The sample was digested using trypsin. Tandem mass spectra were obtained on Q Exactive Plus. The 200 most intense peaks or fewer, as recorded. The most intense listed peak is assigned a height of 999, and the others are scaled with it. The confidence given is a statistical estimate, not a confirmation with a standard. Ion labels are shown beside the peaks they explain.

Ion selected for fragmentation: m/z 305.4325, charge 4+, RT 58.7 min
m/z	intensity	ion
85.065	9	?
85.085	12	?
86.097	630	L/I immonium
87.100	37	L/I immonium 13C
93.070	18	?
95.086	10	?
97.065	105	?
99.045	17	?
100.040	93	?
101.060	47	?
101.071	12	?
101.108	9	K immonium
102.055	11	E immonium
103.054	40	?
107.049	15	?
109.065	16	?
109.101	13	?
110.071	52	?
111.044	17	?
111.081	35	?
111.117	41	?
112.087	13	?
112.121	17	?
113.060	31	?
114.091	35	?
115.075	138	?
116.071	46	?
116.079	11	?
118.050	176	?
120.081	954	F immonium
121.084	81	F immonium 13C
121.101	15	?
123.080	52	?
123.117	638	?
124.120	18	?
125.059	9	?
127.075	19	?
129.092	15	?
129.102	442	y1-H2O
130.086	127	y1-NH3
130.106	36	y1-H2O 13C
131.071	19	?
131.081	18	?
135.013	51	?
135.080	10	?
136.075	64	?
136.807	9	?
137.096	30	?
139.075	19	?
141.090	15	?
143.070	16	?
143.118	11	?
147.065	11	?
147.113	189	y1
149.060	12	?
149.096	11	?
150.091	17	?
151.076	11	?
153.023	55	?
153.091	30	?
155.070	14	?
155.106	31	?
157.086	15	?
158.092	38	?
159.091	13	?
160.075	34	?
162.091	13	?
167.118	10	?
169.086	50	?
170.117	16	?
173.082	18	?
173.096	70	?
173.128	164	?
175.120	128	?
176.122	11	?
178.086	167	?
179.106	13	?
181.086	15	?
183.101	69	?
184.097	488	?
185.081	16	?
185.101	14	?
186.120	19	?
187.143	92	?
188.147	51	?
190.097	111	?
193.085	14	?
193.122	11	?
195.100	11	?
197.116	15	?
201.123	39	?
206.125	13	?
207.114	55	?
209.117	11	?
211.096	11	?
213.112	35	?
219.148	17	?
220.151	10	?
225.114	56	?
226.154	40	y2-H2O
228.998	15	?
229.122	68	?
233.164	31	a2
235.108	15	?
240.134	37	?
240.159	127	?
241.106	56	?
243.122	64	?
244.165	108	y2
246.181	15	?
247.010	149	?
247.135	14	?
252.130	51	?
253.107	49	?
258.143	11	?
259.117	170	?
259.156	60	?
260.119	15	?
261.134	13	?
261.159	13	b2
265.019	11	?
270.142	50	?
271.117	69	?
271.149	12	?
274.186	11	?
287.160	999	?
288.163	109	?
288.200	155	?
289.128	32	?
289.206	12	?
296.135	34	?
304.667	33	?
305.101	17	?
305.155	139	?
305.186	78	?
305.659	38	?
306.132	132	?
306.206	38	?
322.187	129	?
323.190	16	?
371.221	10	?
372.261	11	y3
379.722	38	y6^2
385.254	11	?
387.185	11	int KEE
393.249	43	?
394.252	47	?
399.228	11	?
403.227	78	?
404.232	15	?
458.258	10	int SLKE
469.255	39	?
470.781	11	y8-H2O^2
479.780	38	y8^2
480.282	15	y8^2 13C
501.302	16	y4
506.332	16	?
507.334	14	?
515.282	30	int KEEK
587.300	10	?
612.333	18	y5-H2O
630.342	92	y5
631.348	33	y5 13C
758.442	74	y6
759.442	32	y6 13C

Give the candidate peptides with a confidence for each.
LFSLKEEKPK
Match probability: 99%